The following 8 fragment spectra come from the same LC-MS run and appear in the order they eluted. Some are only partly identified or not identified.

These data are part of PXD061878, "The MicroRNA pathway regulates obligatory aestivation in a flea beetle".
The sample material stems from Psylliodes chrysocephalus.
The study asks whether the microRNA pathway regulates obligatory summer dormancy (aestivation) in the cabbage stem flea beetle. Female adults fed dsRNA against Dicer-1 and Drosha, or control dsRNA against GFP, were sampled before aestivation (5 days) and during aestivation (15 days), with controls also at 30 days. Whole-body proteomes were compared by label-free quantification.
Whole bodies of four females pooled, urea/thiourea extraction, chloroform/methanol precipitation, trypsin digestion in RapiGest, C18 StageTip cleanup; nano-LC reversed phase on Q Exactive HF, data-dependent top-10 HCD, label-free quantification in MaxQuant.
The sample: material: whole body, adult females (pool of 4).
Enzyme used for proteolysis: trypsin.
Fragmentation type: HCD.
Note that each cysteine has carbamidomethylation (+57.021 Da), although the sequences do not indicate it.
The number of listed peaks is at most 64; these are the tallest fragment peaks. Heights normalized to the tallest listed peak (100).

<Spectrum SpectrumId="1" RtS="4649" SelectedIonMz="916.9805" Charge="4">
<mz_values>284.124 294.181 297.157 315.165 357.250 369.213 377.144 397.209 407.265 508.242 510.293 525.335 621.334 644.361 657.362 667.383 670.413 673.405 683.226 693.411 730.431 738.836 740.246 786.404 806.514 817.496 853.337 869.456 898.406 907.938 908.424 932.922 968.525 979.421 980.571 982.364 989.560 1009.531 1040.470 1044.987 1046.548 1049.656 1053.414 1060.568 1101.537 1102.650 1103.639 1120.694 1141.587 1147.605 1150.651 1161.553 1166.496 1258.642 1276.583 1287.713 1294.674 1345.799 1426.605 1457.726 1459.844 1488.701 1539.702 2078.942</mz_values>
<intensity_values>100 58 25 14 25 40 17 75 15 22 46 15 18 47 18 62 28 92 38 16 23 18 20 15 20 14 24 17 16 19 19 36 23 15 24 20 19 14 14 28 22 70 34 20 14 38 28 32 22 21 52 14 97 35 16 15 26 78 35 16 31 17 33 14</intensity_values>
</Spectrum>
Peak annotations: y3 +IPK (357.250) | y9 (1049.656) | y9 2+ (525.335) | y10 +A (1120.694) | y12 +PQ (1345.799) | y12 2+ (673.405) | y13 +N (1459.844) | y13 2+ (730.431) | y26 3+ (1009.531) | y30 3+ (1141.587) | b5-NH3 (508.242) | b6-NH3 (621.334) | b18-NH3 2+ (1044.987) | internal PAD (284.124) | internal PQA (297.157) | internal IPAD (397.209) | internal PADII (510.293) | internal PADIIF (657.362) | internal PVHFLV (693.411)
Interpretation: QIPADIIFEDDKCLAFNDVNPQAPVHFLVIPK with an M+1 precursor
ID confidence: 30%
Close rivals: QIPADIIFEDDKCLAFN[+0.9840]DVNPQAPVHFLVIPK, 25%

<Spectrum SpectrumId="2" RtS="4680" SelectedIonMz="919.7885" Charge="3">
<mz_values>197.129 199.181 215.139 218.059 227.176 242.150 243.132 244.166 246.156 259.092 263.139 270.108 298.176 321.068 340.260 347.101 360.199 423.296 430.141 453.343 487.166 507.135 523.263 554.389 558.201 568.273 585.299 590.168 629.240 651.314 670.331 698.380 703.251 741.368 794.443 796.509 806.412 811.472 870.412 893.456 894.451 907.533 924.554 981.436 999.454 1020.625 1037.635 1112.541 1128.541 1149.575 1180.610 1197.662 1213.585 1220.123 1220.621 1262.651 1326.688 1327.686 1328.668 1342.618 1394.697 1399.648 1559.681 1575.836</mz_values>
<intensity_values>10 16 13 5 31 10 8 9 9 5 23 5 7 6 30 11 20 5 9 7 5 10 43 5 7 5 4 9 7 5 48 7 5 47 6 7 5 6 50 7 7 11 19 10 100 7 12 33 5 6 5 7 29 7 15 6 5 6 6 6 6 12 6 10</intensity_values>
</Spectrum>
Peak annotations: y2 +AR (246.156) | y3 +N (360.199) | y4 +Y (523.263) | y5 +F (670.331) | y6 +A (741.368) | y7 +E (870.412) | y8 +E (999.454) | y9 +I (1112.541) | y10 +T (1213.585) | y11 +E (1342.618) | y12 +G (1399.648) | y13 +C (1559.681) | b2 +IL (227.176) | b3 +L (340.260) | b4 +L (453.343) | b5 +T (554.389) | b9 (924.554) | b10 +L (1037.635) | b11 +C (1197.662) | y8-H2O (981.436) | b9-NH3 (907.533) | a2 (199.181) | internal LT-H2O (197.129) | internal LT (215.139) | internal CG (218.059) | internal GAL (242.150) | internal IE (243.132) | internal EE (259.092) | internal CC (321.068) | internal CGE (347.101) | internal CCGE (507.135)
Interpretation: ILLLTNQGALCCGETIEEAFYNAR with an M+1 precursor
ID confidence: 99%

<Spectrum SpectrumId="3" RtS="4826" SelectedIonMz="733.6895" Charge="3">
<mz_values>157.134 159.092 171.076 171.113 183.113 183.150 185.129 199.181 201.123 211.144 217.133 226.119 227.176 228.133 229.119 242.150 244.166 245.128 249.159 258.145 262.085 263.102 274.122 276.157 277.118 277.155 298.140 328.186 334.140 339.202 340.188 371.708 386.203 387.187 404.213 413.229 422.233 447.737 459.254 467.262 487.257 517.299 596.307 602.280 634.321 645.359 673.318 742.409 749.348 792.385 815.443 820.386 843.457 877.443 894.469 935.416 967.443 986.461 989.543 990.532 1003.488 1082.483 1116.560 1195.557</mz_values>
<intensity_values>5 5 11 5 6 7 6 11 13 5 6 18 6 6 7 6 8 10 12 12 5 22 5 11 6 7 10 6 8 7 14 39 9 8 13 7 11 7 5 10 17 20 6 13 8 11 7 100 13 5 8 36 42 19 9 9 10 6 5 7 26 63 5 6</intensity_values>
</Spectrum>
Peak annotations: y2 +EK (276.157) | y3 +Q (404.213) | y4 +L (517.299) | y5 +Q (645.359) | y6 +P (742.409) | y6 2+ (371.708) | y7 +T (843.457) | y7 2+ (422.233) | y8 +C (1003.488) | y9 +L (1116.560) | b2 +FP (245.128) | b4 +LE (487.257) | b5 +F (634.321) | b6 +D (749.348) | b7 +A (820.386) | b8 +F (967.443) | b9 +D (1082.483) | b10 +L (1195.557) | y2-H2O (258.145) | y3-H2O (386.203) | y3-NH3 (387.187) | y7-H2O 2+ (413.229) | y8-NH3 (986.461) | a2 (217.133) | internal PL-CO (183.150) | internal DL-CO (201.123) | internal PL (211.144) | internal PQ (226.119) | internal DL (229.119) | internal QL (242.150) | internal CT (262.085) | internal FD (263.102) | internal LC (274.122) | internal EF (277.118) | internal FDA (334.140) | internal PQL (339.202) | internal PLE (340.188) | internal PQLQ (467.262) | internal PQLQE (596.307) | internal PLEFD (602.280) | internal PLEFDA (673.318)
Interpretation: FPLEFDAFDLCTPQLQEK with an M+1 precursor
ID confidence: 99%

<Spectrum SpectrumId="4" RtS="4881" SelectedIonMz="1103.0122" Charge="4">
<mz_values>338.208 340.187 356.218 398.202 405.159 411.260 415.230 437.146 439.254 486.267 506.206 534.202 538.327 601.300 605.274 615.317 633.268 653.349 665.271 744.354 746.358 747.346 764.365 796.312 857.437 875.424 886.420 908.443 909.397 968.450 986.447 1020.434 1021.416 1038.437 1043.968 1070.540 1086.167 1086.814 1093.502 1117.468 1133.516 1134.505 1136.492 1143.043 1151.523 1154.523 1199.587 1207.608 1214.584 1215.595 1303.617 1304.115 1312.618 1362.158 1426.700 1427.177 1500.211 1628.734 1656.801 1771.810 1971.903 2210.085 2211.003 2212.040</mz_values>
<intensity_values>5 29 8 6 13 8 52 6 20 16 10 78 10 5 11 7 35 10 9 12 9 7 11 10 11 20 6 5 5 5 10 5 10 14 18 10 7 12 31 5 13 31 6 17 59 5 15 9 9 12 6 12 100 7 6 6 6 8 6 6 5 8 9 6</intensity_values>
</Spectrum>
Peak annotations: y4 (415.230) | y5 +A (486.267) | y6 +E (615.317) | y7 +E (744.354) | y8 +I (857.437) | y10 +NV (1070.540) | y11 +H (1207.608) | y15 (1656.801) | y16 +D (1771.810) | y16 2+ (886.420) | y18 +AE (1971.903) | y18 2+ (986.447) | y19 2+ +D (1043.968) | y20 2+ +V (1093.502) | y21 2+ +V (1143.043) | y22 2+ +L (1199.587) | y24 2+ +PE (1312.618) | y24 3+ (875.424) | y25 2+ +V (1362.158) | y25 3+ (908.443) | y26 2+ +E (1426.700) | y27 2+ +F (1500.211) | y29 2+ +PC (1628.734) | y29 3+ (1086.167) | b3 +EIL (356.218) | b5 +MN (601.300) | b6 +Y (764.365) | b8 +CN (1038.437) | b9 +I (1151.523) | y4-NH3 (398.202) | y24-H2O 2+ (1303.617) | y24-NH3 2+ (1304.115) | b3-H2O (338.208) | b6-H2O (746.358) | b6-NH3 (747.346) | b8-H2O (1020.434) | b8-NH3 (1021.416) | b9-H2O (1133.516) | b9-NH3 (1134.505) | internal PEL (340.187) | internal PCF (405.159) | internal CFE (437.146) | internal VPEL (439.254) | internal PCFE (534.202) | internal PELVV (538.327) | internal PCFEV (633.268) | internal PELVVD (653.349)
Interpretation: EILMNYCNIPCFEVPELVVDAEDANTYHNVIEEAPGNK with an M+2 precursor
ID confidence: 99%

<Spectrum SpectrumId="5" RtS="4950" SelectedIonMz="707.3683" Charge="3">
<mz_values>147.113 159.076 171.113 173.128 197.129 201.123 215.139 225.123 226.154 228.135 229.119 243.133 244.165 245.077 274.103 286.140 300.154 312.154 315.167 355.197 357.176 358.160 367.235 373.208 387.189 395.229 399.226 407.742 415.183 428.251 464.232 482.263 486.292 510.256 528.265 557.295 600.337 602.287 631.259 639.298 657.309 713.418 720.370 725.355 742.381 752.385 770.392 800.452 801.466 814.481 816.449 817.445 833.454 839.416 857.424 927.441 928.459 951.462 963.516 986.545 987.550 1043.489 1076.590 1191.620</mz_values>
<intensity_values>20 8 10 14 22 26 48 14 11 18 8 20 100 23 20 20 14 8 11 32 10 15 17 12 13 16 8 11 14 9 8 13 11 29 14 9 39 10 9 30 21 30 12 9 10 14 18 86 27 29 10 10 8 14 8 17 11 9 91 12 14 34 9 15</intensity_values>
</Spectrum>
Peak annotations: y1 +K (147.113) | y2 +P (244.165) | y3 +E (373.208) | y4 +L (486.292) | y5 +N (600.337) | y6 +L (713.418) | y7 +S (800.452) | y8 +Y (963.516) | y8 2+ (482.263) | y9 +I (1076.590) | y10 +D (1191.620) | b2 +EI (243.133) | b3 +G (300.154) | b5 +LD (528.265) | b6 +E (657.309) | b7 +L (770.392) | b8 +S (857.424) | b9 +A (928.459) | b10 +D (1043.489) | y2-H2O (226.154) | y3-H2O (355.197) | b2-H2O (225.123) | b4-H2O (395.229) | b5-H2O (510.256) | b6-H2O (639.298) | b7-H2O (752.385) | b8-H2O (839.416) | a2 (215.139) | internal SA (159.076) | internal IG (171.113) | internal LS-CO (173.128) | internal LS (201.123) | internal LN (228.135) | internal LD (229.119) | internal DE (245.077) | internal SAD (274.103) | internal GLD (286.140) | internal SLN (315.167) | internal NLE (357.176) | internal LDE (358.160) | internal LSAD (387.189) | internal IGLD (399.226) | internal GLDE (415.183) | internal SLNL (428.251)
Interpretation: EIGLDELSADIYSLNLEPK with an M+1 precursor
ID confidence: 99%

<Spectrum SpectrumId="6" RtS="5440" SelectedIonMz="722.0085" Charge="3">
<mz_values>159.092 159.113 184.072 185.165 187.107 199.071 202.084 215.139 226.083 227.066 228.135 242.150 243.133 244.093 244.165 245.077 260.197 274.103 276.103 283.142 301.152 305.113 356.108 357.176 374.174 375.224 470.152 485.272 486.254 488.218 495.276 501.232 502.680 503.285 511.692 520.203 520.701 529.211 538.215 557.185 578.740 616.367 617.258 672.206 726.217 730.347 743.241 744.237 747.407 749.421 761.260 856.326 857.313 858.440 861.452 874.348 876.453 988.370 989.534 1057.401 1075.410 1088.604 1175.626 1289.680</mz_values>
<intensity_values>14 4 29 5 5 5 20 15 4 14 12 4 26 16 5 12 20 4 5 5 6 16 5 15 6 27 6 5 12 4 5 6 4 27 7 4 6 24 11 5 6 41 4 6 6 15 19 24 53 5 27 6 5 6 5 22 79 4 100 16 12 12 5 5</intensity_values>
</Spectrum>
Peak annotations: y2 +LK (260.197) | y3 +D (375.224) | y4 +Q (503.285) | y5 +I (616.367) | y6 +M (747.407) | y7 +E (876.453) | y8 +I (989.534) | y8 2+ (495.276) | y9 +V (1088.604) | y10 +S (1175.626) | y11 +N (1289.680) | b2 +ED (245.077) | b7 (761.260) | b8 +I (874.348) | b10 +NS (1075.410) | y4-H2O (485.272) | y4-NH3 (486.254) | y7-H2O (858.440) | b2-H2O (227.066) | b3-H2O (356.108) | b4-H2O (470.152) | b5-H2O (557.185) | b6-H2O (672.206) | b7-H2O (743.241) | b7-NH3 (744.237) | b8-H2O (856.326) | b8-NH3 (857.313) | b10-H2O (1057.401) | internal SV-CO (159.113) | internal NS-H2O (184.072) | internal SV (187.107) | internal NS (202.084) | internal IE-CO (215.139) | internal EN-H2O (226.083) | internal IN (228.135) | internal IQ (242.150) | internal IE (243.133) | internal EN (244.093) | internal SDA (274.103) | internal NSV-H2O (283.142) | internal NSV (301.152) | internal IQD (357.176) | internal IEM (374.174) | internal MIQD (488.218)
Interpretation: EDENSDAINSVIEMIQDLK with an M+1 precursor
ID confidence: 99%

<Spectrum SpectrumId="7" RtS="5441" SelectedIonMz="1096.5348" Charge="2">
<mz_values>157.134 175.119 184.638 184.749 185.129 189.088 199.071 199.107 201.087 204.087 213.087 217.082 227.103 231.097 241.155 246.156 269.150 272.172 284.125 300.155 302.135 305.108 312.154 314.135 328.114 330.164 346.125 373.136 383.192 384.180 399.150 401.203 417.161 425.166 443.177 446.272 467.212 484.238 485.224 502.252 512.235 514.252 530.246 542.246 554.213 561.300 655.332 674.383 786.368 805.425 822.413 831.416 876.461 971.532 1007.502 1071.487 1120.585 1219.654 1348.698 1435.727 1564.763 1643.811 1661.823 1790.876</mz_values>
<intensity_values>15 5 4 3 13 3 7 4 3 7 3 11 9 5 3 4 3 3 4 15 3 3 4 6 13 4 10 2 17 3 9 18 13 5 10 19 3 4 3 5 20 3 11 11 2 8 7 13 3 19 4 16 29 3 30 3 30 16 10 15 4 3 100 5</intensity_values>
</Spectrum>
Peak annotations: y1 +R (175.119) | y2 +A (246.156) | y4 +SL (446.272) | y5 +D (561.300) | y6 +L (674.383) | y7 +M (805.425) | y8 +A (876.461) | y9 +M (1007.502) | y10 +L (1120.585) | y11 +V (1219.654) | y12 +E (1348.698) | y13 +S (1435.727) | y14 +E (1564.763) | y15 +P (1661.823) | y15 2+ (831.416) | y16 +E (1790.876) | b2 +AI (185.129) | b3 +D (300.155) | b4 +T (401.203) | b5 +E (530.246) | b10 (1071.487) | y15-H2O (1643.811) | y15-H2O 2+ (822.413) | b4-H2O (383.192) | b5-H2O (512.235) | a2 (157.134) | a5 (502.252) | internal DT-CO (189.088) | internal DT-H2O (199.071) | internal EP-CO (199.107) | internal TE-H2O (213.087) | internal DT (217.082) | internal EP (227.103) | internal TE (231.097) | internal IDT-H2O (312.154) | internal PES (314.135) | internal DTE-H2O (328.114) | internal IDT (330.164) | internal DTE (346.125) | internal DTEP (443.177) | internal PESEV (542.246) | internal PESEVL (655.332)
Interpretation: AIDTEPESEVLMAMLDSLAR with an M+1 precursor
ID confidence: 99%

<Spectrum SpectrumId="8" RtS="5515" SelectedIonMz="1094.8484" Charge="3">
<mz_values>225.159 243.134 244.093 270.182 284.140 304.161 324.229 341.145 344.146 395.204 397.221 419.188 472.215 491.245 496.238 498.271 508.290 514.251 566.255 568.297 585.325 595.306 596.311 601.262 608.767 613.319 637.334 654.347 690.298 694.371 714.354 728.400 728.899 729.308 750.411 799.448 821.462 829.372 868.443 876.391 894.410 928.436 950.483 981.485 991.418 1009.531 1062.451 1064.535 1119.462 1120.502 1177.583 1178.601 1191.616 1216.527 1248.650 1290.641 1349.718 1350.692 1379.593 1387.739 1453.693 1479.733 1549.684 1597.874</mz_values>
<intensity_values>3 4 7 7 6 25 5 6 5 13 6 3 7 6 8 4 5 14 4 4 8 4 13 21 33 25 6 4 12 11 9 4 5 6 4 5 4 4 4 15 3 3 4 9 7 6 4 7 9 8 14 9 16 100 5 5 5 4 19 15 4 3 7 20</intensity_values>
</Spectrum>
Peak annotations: y2 +ER (304.161) | y3 +D (419.188) | y4 +F (566.255) | y5 +Y (729.308) | y6 +F (876.391) | y7 +D (991.418) | y8 +A (1062.451) | y9 +G (1119.462) | y10 +P (1216.527) | y10 2+ (608.767) | y11 +Y (1379.593) | y11 2+ (690.298) | y13 +GL (1549.684) | b3 +GLV (270.182) | b5 +ED (514.251) | b6 +V (613.319) | b9 +PWI (1009.531) | b5-H2O (496.238) | b6-H2O (595.306) | a6 (585.325) | internal GAD (244.093) | internal PW (284.140) | internal PGAD (341.145) | internal VED (344.146) | internal PWI (397.221) | internal PWIT (498.271) | b6-H2O isotope (596.311)
Interpretation: GLVEDVPWITSFTSAEGLYPGADFYFDER with an M+1 precursor
ID confidence: 99%